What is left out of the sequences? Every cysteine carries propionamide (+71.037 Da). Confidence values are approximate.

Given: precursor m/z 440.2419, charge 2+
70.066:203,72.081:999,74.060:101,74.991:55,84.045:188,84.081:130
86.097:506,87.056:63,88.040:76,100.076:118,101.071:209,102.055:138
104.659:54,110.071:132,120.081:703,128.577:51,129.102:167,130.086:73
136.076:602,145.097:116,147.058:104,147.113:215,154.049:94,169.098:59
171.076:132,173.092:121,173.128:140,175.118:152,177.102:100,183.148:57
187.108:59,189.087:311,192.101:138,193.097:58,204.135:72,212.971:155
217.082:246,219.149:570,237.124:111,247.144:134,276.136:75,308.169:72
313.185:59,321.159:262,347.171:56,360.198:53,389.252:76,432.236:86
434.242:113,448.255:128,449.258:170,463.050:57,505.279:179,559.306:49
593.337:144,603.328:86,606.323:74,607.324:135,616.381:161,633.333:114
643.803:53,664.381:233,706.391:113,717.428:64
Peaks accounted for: 147.113 is y1 +K | 321.159 is y2 +C | 434.242 is y3 +L | 505.279 is y4 +A | 633.333 is y5 +Q | 247.144 is b2 +VF | 129.102 is y1-H2O | 130.086 is y1-NH3 | 219.149 is a2 | 313.185 is internal QAL | 347.171 is internal FQA | 72.081 is imm(V) | 84.045 is imm(Q-NH3) | 84.081 is imm(K-NH3) | 86.097 is imm(L/I) | 101.071 is imm(Q) | 120.081 is imm(F)
Call: VFQALCK
Estimated confidence: 0.98
Modified residues: only the fixed ones | Formula: C40H66N10O10S | Calculated monoisotopic mass: 878.4684 Da | Mass error: +1.0 ppm | Intensity explained: 45% | Cleavages seen: 5 of 6 | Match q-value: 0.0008 | From protein: Solute carrier family 12 member 1 (SLC12A1, A0AAA9RWL3) | Organism: Bos taurus | Precursor neutral mass: 878.469 Da | Stretches of unproven order: V1-F2

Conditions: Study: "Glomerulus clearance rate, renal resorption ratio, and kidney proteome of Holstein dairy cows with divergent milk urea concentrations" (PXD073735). The biological material was derived from Bos taurus. The sample: strain: German Holstein; material: kidney cortex and medulla; medium: total mixed ration, 15% crude protein. Digestion was done with trypsin. Source instrument: Q Exactive HF.